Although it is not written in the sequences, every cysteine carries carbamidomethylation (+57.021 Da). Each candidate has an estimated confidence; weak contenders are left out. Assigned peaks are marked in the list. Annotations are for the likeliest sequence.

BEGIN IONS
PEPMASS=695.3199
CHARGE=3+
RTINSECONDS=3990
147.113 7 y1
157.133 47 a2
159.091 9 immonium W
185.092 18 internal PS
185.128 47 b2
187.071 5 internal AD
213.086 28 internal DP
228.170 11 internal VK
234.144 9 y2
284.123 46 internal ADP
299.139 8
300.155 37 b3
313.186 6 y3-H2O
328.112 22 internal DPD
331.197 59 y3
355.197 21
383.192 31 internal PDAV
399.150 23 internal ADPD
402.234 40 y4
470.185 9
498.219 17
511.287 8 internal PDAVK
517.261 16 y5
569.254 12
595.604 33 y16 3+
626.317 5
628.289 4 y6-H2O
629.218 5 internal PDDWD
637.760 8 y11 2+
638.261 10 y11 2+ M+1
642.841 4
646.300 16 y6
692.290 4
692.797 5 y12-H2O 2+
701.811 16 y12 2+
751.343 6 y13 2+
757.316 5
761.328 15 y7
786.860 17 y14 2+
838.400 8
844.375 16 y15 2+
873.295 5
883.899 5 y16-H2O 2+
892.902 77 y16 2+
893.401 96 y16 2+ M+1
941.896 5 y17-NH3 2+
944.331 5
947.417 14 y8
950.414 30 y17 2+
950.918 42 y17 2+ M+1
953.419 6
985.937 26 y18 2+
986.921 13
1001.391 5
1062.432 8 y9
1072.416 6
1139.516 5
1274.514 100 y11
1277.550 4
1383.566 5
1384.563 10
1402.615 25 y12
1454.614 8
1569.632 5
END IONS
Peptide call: IADPDAVKPDDWDEDAPSK
Chance of being right: 99%
Molecular formula: C90H134N22O35; Precursor error: -0.2 ppm; Share of listed intensity explained: 86%; Taxon: Mus musculus; Stretches of unproven order: P9-D10

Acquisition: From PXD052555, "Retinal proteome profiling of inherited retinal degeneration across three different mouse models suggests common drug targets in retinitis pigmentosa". The sample comes from Mus musculus. Recorded for this sample: material: retina; genotype: wild type; health: healthy; time: postnatal day 38; setting: dark rearing to postnatal day 28, then cyclic light rearing for 9 days; sex: female. Enzymatic digestion was performed using trypsin. Fragmentation by HCD; spectra measured on Q Exactive.